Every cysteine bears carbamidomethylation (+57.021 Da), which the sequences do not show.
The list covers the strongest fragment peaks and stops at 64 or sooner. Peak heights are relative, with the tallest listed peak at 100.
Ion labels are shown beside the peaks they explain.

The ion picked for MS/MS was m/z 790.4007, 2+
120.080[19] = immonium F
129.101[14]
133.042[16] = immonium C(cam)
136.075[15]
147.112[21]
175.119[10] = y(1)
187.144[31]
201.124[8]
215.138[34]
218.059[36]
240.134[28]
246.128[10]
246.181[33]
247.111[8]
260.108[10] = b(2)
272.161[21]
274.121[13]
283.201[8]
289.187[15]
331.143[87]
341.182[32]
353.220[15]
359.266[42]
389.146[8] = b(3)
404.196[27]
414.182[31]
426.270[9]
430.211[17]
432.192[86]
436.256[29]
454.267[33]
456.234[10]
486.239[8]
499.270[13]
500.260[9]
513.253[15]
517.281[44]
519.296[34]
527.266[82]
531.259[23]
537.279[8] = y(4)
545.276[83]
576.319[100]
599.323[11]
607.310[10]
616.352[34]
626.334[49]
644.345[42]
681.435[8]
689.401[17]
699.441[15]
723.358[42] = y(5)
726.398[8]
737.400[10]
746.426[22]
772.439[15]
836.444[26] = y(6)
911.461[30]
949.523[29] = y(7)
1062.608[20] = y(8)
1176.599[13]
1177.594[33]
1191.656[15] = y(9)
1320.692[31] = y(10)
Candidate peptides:
* VCEELLLWTFNR (probable, 90%)
Mods: only the fixed ones
Calculated mass: 1578.7864 Da
Error: +0.3 ppm
Matched intensity: 14%
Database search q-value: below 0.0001
Observed mass: 1578.787 Da
Order not shown by the fragments: V1-C2, T9-N11

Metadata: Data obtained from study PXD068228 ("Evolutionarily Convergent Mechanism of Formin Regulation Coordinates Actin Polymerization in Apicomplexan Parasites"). The sample was obtained from Toxoplasma gondii ME49. Experimental condition: strain: ME49; extract: in-gel tryptic digest. Enzymatic digestion was performed using trypsin. The measurements were made on Orbitrap Eclipse.